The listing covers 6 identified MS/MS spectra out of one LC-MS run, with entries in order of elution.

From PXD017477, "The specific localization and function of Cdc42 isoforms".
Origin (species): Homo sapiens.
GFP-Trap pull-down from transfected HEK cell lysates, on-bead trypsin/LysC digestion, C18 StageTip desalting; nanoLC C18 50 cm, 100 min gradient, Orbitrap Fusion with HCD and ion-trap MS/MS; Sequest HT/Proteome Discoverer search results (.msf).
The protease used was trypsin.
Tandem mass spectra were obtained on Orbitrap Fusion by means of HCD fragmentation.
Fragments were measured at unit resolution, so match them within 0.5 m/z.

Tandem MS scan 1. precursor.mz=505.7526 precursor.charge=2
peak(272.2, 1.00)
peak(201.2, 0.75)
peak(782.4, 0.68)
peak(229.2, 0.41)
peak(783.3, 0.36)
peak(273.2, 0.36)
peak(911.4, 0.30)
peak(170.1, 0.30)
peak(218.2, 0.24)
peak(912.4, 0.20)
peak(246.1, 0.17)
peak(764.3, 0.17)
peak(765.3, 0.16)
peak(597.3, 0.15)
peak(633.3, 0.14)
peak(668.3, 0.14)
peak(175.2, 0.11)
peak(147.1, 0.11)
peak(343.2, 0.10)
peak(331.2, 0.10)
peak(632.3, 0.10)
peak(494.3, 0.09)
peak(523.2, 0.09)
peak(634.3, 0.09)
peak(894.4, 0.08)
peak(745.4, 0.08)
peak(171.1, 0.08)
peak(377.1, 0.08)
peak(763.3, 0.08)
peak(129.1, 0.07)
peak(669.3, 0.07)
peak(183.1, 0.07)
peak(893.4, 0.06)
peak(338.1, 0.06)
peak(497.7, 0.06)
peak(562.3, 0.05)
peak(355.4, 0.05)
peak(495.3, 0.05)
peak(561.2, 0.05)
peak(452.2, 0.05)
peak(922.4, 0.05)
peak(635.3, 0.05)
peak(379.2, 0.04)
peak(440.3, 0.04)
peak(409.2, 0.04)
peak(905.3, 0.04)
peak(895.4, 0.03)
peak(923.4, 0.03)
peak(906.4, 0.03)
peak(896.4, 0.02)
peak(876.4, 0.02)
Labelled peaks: 147.1 -> y1 +K, 331.2 -> y3 +AL, 494.3 -> y4 +Y, 597.3 -> y5 +C, 668.3 -> y6 +A, 782.4 -> y7 +N, 911.4 -> y8 +E, 229.2 -> b2 +VE, 343.2 -> b3 +N, 129.1 -> y1-H2O, 764.3 -> y7-H2O, 893.4 -> y8-H2O, 894.4 -> y8-NH3, 201.2 -> a2, 669.3 -> y6 isotope, 783.3 -> y7 isotope, 895.4 -> y8-NH3 isotope, 912.4 -> y8 isotope
What it could be:
  VENACYALK | fairly confident
Observed mass: 1009.491 Da

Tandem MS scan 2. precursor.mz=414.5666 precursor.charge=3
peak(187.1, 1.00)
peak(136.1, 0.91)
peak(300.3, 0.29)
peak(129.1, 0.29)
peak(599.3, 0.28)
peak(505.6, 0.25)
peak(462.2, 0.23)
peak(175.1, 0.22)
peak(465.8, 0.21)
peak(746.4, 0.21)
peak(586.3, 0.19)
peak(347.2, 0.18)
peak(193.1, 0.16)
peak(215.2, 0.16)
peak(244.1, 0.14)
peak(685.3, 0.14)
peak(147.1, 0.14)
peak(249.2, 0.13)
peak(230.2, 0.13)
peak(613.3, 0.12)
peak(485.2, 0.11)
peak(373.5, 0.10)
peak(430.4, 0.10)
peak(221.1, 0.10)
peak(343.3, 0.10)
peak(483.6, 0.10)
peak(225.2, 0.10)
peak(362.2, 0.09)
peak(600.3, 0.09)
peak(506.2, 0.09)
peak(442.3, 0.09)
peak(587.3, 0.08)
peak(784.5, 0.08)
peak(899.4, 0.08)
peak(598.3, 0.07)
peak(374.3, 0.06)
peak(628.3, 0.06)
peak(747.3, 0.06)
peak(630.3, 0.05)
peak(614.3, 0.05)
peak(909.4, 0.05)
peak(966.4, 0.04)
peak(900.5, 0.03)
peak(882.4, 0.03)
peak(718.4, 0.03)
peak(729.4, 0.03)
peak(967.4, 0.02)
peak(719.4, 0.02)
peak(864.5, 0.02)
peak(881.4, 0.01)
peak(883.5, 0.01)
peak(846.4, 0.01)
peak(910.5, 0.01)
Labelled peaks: 175.1 -> y1 +R, 187.1 -> y3++ +PT, 599.3 -> y5 +LL, 300.3 -> y5++, 966.4 -> b8, 244.1 -> b4++ or y4++, 483.6 -> b8++ or y8-H2O++, 600.3 -> y5 isotope, 967.4 -> b8 isotope
What it could be:
  EEVERLLPTR | fairly confident
Mods: none; Calculated monoisotopic mass: 1240.6776 Da; Error: +0.3 ppm; Matched intensity: 30%; Observed mass: 1240.678 Da; Order taken from the database: E1-R5

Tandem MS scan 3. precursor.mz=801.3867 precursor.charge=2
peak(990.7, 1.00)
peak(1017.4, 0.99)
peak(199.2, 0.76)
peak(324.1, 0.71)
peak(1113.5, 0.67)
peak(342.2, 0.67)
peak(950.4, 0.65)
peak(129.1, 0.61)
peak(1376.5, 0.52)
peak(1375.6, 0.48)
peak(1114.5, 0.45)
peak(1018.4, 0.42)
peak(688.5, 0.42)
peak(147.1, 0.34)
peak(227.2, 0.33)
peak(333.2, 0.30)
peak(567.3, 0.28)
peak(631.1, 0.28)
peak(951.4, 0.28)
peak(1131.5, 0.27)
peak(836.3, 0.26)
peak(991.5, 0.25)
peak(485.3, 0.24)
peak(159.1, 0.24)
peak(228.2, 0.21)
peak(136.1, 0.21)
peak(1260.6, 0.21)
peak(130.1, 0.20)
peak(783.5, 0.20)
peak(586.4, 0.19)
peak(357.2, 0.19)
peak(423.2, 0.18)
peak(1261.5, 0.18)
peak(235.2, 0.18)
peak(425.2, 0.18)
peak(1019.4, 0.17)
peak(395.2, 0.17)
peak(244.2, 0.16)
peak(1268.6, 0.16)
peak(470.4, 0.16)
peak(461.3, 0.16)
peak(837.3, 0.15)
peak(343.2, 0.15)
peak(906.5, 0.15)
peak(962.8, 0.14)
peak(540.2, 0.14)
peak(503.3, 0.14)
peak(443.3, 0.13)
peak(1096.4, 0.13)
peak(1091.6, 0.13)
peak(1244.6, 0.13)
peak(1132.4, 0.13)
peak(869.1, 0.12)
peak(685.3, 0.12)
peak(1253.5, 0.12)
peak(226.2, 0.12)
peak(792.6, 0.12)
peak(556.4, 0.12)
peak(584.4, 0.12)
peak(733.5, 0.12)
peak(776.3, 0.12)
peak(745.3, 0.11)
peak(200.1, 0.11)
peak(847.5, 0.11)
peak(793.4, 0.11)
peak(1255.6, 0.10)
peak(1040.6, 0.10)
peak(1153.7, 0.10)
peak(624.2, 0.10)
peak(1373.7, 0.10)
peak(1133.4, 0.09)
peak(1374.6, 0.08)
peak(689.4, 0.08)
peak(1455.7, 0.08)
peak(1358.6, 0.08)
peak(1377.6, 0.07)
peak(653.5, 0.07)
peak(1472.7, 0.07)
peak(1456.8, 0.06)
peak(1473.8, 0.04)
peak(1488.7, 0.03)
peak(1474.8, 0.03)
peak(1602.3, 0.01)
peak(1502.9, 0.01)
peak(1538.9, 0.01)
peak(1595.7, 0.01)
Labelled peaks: 147.1 -> y1 +K, 503.3 -> y4 +RAE, 733.5 -> y6 +TE, 836.3 -> y7 +C, 950.4 -> y8 +N, 1113.5 -> y9 +Y, 1260.6 -> y10 +F, 631.1 -> y10++, 1375.6 -> y11 +D, 688.5 -> y11++, 1488.7 -> y12 +L, 227.2 -> b2 +LL, 342.2 -> b3 +D, 1255.6 -> b10, 1455.7 -> b12 +AE, 129.1 -> y1-H2O, 485.3 -> y4-H2O, 1358.6 -> y11-NH3, 324.1 -> b3-H2O, 199.2 -> a2, 461.3 -> a4, 792.6 -> parent-H2O++, 136.1 -> Y immonium, 837.3 -> y7 isotope, 951.4 -> y8 isotope, 1114.5 -> y9 isotope, 1261.5 -> y10 isotope, 1456.8 -> b12 isotope
What it could be:
  LLDFYNCTERAEK | fairly confident
Observed mass: 1600.759 Da

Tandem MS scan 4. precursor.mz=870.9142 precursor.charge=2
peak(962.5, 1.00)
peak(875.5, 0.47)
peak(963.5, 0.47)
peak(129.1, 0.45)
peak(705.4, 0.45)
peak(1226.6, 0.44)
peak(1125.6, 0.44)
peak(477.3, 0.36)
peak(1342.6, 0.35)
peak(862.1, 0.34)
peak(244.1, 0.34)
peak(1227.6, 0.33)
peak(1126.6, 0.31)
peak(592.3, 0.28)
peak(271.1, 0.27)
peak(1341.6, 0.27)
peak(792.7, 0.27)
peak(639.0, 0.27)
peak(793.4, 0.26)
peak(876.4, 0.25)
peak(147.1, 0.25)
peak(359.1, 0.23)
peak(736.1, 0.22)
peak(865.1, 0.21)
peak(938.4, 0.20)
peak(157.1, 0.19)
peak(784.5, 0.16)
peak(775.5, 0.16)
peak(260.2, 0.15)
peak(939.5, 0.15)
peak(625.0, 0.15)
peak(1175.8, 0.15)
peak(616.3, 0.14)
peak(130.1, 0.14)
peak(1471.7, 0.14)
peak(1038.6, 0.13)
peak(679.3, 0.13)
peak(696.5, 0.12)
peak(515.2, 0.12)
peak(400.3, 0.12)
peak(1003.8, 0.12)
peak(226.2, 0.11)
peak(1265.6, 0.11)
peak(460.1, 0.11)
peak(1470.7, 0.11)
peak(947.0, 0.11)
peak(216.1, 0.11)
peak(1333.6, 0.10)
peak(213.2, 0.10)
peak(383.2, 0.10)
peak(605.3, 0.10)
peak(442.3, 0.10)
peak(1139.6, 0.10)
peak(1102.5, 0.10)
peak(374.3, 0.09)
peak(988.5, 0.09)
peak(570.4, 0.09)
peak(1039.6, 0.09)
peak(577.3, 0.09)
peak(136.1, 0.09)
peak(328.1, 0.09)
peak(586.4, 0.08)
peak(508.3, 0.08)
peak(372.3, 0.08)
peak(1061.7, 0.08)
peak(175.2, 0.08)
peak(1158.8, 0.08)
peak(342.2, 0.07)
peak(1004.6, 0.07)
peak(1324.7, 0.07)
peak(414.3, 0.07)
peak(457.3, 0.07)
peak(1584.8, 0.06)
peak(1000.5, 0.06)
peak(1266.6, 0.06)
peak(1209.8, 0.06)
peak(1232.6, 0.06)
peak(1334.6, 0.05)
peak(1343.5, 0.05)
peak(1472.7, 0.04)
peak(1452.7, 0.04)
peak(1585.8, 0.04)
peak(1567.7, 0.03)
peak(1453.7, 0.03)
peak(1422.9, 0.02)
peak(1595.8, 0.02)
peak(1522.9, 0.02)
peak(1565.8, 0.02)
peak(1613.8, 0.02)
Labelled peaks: 147.1 -> y1 +K, 374.3 -> y3 +AR, 477.3 -> y4 +C, 592.3 -> y5 +D, 705.4 -> y6 +L, 875.5 -> y8 +GI, 962.5 -> y9 +S, 1125.6 -> y10 +Y, 1226.6 -> y11 +T, 1341.6 -> y12 +D, 1470.7 -> y13 +E, 736.1 -> y13++, 1584.8 -> y14 +N, 157.1 -> b2 +GV, 271.1 -> b3 +N, 400.3 -> b4 +E, 515.2 -> b5 +D, 616.3 -> b6 +T, 1324.7 -> y12-NH3, 1452.7 -> y13-H2O, 1567.7 -> y14-NH3, 383.2 -> b4-NH3, 129.1 -> a2, 862.1 -> parent-H2O++, 136.1 -> Y immonium, 876.4 -> y8 isotope, 963.5 -> y9 isotope, 1126.6 -> y10 isotope, 1227.6 -> y11 isotope, 1585.8 -> y14 isotope
What it could be:
  GVNEDTYSGILDCARK | fairly confident
Observed mass: 1739.814 Da

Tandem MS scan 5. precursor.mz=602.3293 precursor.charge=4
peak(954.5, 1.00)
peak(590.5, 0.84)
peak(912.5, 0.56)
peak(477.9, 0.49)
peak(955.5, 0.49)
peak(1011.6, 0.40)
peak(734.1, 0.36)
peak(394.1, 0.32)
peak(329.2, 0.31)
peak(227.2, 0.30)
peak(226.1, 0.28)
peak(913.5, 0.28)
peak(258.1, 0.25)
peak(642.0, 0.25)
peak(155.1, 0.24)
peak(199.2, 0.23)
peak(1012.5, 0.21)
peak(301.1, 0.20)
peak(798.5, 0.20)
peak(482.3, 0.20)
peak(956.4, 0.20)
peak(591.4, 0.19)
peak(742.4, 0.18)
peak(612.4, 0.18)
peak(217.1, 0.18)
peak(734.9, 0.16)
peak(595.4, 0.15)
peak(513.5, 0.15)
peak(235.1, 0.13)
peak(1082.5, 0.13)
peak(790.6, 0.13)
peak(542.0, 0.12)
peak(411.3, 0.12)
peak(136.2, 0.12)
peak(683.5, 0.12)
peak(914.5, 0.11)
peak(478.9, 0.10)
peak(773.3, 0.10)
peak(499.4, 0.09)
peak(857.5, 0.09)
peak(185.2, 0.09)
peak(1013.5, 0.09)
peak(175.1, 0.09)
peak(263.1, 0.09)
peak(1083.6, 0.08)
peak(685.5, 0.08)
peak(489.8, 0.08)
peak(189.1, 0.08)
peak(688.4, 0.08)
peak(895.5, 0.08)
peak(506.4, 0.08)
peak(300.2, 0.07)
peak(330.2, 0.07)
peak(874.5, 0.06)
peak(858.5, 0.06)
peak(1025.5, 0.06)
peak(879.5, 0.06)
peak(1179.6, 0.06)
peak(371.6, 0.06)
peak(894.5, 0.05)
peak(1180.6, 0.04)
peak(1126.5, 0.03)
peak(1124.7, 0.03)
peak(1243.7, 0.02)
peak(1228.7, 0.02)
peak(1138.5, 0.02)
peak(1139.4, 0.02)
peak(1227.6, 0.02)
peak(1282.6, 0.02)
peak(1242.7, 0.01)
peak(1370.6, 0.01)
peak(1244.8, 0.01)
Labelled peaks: 175.1 -> y1 +R, 411.3 -> y3 +HV, 482.3 -> y4 +A, 595.4 -> y5 +L, 742.4 -> y6 +F, 371.6 -> y6++, 857.5 -> y7 +D, 954.5 -> y8 +P, 477.9 -> y8++, 1025.5 -> y9 +A, 513.5 -> y9++, 1082.5 -> y10 +G, 542.0 -> y10++, 1179.6 -> y11 +P, 590.5 -> y11++, 394.1 -> y11+++, 1282.6 -> y12 +C, 642.0 -> y12++, 499.4 -> b5, 612.4 -> b6 +L, 683.5 -> b7 +A, 798.5 -> b8 +D, 912.5 -> b9 +N, 1011.6 -> b10 +V, 506.4 -> b10++, 1124.7 -> b11 +I, 1227.6 -> b12 +C, 894.5 -> b9-H2O, 895.5 -> b9-NH3, 858.5 -> y7 isotope, 913.5 -> b9 isotope, 955.5 -> y8 isotope, 1012.5 -> b10 isotope, 1083.6 -> y10 isotope, 1180.6 -> y11 isotope
What it could be:
  KGTVLLADNVICPGAPDFLAHVR | fairly confident
Observed mass: 2405.288 Da

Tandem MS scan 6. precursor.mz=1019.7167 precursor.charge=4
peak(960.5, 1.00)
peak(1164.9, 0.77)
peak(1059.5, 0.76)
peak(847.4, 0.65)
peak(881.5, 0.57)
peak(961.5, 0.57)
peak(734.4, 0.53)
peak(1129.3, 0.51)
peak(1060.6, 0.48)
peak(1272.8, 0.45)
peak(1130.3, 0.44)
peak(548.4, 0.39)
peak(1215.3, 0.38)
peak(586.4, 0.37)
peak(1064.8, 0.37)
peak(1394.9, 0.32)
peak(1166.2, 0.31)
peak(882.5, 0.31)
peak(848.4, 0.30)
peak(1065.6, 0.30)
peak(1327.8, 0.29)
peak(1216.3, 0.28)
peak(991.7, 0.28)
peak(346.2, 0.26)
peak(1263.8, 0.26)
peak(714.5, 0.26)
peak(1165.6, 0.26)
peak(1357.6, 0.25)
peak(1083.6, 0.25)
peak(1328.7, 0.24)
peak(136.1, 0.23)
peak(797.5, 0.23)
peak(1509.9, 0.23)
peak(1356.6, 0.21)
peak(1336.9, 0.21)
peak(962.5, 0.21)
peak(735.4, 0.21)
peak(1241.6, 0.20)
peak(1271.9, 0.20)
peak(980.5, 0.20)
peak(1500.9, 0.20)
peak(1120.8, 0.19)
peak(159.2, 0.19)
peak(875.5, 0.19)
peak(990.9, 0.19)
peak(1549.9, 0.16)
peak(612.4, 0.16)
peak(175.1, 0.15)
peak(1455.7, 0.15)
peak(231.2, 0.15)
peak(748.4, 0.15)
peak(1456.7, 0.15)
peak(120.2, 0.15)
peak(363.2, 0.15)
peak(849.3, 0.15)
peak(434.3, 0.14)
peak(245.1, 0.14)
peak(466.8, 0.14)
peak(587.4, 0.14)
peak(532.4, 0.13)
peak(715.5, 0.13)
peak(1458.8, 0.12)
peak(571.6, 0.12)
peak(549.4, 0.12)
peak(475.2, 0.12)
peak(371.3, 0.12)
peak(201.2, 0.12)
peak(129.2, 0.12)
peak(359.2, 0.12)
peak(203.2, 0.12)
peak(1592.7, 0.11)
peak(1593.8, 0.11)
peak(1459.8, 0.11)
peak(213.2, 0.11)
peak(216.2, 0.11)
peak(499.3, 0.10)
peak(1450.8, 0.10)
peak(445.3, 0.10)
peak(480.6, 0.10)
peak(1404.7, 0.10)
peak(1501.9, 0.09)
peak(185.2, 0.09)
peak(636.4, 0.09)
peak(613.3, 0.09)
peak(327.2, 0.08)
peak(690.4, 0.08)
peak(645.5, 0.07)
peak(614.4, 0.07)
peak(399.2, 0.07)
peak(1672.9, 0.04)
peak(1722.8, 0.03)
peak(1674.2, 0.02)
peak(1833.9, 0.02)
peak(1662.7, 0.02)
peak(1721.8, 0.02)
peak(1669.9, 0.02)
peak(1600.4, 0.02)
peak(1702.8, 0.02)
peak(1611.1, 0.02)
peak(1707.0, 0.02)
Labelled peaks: 175.1 -> y1 +R, 363.2 -> y3 +ST, 434.3 -> y4 +A, 548.4 -> y5 +N, 734.4 -> y6 +W, 881.5 -> y7 +F, 980.5 -> y8 +V, 1083.6 -> y9 +C, 1241.6 -> y11 +SA, 1356.6 -> y12 +D, 1455.7 -> y13 +V, 1592.7 -> y14 +H, 1833.9 -> y16 +LQ, 1064.8 -> y18++ +FF, 1129.3 -> y19++ +E, 1164.9 -> y20++ +A, 1215.3 -> y21++ +T, 1336.9 -> y23++ +EN, 1458.8 -> y25++ +ED, 532.4 -> b5, 748.4 -> b7 +TD, 847.4 -> b8 +V, 960.5 -> b9 +I, 1059.5 -> b10 +V, 645.5 -> b12++ +TE, 1404.7 -> b13 +D, 346.2 -> y3-NH3, 1702.8 -> y15-H2O, 1327.8 -> y23-H2O++, 1549.9 -> y27-H2O++, 203.2 -> b2-H2O, 1662.7 -> b30-H2O++, 120.2 -> F immonium, 136.1 -> Y immonium, 159.2 -> W immonium, 549.4 -> y5 isotope, 735.4 -> y6 isotope, 848.4 -> b8 isotope, 882.5 -> y7 isotope, 961.5 -> b9 isotope, 1060.6 -> b10 isotope, 1456.7 -> y13 isotope, 1593.8 -> y14 isotope
What it could be:
  YGSSHTDVIVTEDENTAEFFLQHVDSACVFWNASTR | fairly confident
Observed mass: 4074.838 Da